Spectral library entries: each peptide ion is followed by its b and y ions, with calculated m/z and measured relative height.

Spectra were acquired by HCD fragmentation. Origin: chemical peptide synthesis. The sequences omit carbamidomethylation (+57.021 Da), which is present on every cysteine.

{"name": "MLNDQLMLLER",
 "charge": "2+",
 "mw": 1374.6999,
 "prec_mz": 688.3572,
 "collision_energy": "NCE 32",
 "masses": [175.1190,245.1318,304.1616,359.1747,417.2456,474.2017,530.3297,602.2603,661.3702,715.3444,774.4542,902.5128,1017.5397,1131.5826,1244.6667],
 "heights": [27,38,18,7,26,11,36,6,75,5,60,41,45,100,12],
 "label": ["y1+","b2+","y2+","b3+","y3+","b4+","y4+","b5+","y5+","b6+","y6+","y7+","y8+","y9+","y10+"]}

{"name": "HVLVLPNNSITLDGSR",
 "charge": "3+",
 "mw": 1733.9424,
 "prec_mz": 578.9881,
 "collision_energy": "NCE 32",
 "masses": [175.1190,237.1346,319.1725,330.2156,350.2187,434.1994,444.2585,449.2871,487.7745,547.2834,562.3712,587.2966,648.3311,761.4152,773.4669,848.4472,887.5098,962.4902,974.5418,1076.5331],
 "heights": [9,23,37,2,13,21,9,37,12,24,73,3,100,37,15,18,3,7,7,4],
 "label": ["y1+","b2+","y3+","b6++","b3+","y4+","b8++","b4+","b9++","y5+","b5+","y11++","y6+","y7+","b7+","y8+","b8+","y9+","b9+","y10+"]}

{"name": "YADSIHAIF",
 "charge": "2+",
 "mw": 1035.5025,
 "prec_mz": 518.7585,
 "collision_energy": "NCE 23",
 "masses": [166.0863,235.1077,279.1703,344.1585,350.1347,350.2074,379.6770,436.2191,437.1667,437.2269,487.2664,600.3504,758.3468,802.4094,871.4308,873.4465],
 "heights": [100,55,30,2,13,11,23,34,2,2,8,4,22,78,50,30],
 "label": ["y1+","b2+","y2+","b6++","b3+","y3+","b7++","b8++","b4+","y8++","y4+","y5+","b7+","y7+","b8+","y8+"]}

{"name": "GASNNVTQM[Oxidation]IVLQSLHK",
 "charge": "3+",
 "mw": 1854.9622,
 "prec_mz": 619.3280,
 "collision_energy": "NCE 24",
 "masses": [129.0659,147.1128,216.0979,284.1717,330.1408,363.2189,412.7531,444.1837,469.2951,484.2878,542.8128,543.2521,606.8421,612.3464,644.2998,657.3659,706.9001,725.4304,763.9216,820.9431,824.4988,855.4356,864.4591,919.3938,937.5829,1032.4779,1084.6183,1212.6769,1313.7246],
 "heights": [14,3,7,4,3,3,4,4,2,7,8,7,11,10,1,100,41,24,42,25,15,4,48,3,5,2,4,1,2],
 "label": ["b2+","y1+","b3+","y2+","b4+","y6++","y7++","b5+","y8++","y4+","y9++","b6+","y10++","y5+","b7+","y11++","y12++","y6+","y13++","y14++","y7+","b16++","y15++","b9+","y8+","b10+","y9+","y10+","y11+"]}

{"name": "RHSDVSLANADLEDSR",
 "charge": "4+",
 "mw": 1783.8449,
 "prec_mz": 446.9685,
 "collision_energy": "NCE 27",
 "masses": [175.1190,248.6168,262.1510,289.4875,294.1673,298.1510,310.1559,327.5018,341.6670,351.1808,377.1779,381.1993,398.2090,433.7276,490.7491,496.2263,506.2205,526.2676,583.7811,595.2947,619.3046,682.3267,734.3315,795.4108,805.3687,866.4479,919.4116,980.4908,1166.5549],
 "heights": [6,7,78,4,5,7,13,2,27,4,60,2,56,61,55,11,100,23,30,17,70,40,41,34,9,28,3,2,1],
 "label": ["y1+","b4++","y2+","b8+++","b2+","b5++","y5++","b9+++","b6++","b10+++","y3+","b3+","b7++","b8++","b9++","b4+","y4+","b10++","b11++","b5+","y5+","b6+","y6+","b7+","y7+","b8+","y8+","b9+","b11+"]}

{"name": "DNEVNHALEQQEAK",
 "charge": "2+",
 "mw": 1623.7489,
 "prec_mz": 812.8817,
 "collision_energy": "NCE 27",
 "masses": [147.1128,218.1499,230.0771,347.1925,359.1198,458.1881,475.2511,527.2698,572.2311,575.7598,584.2913,603.3097,633.8255,639.7891,698.3468,704.3104,709.2900,732.3522,739.8290,755.3682,780.3271,845.4363,893.4112,916.4734,1022.4537,1053.5323,1150.5123,1167.5753,1266.6437,1278.5709,1407.6135,1478.6506],
 "heights": [26,59,28,23,87,26,21,15,10,15,44,33,38,13,26,18,44,41,5,100,49,56,41,79,36,51,28,67,13,15,36,21],
 "label": ["y1+","y2+","b2+","y3+","b3+","b4+","y4+","y9++","b5+","b10++","y10++","y5+","y11++","b11++","y12++","b12++","b6+","y6+","b13++","y13++","b7+","y7+","b8+","y8+","b9+","y9+","b10+","y10+","y11+","b11+","b12+","b13+"]}

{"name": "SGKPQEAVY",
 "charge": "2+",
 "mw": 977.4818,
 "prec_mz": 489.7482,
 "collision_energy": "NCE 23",
 "masses": [182.0812,273.1557,281.1496,314.1585,349.6770,352.1867,399.2112,481.2293,498.2671,627.3097,698.3468,706.3406,797.4152],
 "heights": [77,5,27,3,40,1,18,3,3,10,78,7,100],
 "label": ["y1+","b3+","y2+","b6++","b7++","y3+","b8++","y4+","b5+","b6+","b7+","y6+","b8+"]}

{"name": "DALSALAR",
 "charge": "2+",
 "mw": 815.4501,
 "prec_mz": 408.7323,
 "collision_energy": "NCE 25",
 "masses": [175.1190,187.0713,246.1561,300.1554,315.7003,359.2401,387.1874,430.2773,517.3093,630.3933],
 "heights": [4,30,4,8,7,10,3,26,100,36],
 "label": ["y1+","b2+","y2+","b3+","y6++","y3+","b4+","y4+","y5+","y6+"]}

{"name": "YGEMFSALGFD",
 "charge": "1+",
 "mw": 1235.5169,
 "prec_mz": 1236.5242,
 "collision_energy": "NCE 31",
 "masses": [221.0921,281.1132,338.1347,350.1347,451.2187,481.1751,609.2878,628.2435,715.2756,786.3127,899.3968,956.4182],
 "heights": [18,18,15,100,25,45,10,17,8,25,8,9],
 "label": ["b2+","y2+","y3+","b3+","y4+","b4+","y6+","b5+","b6+","b7+","b8+","b9+"]}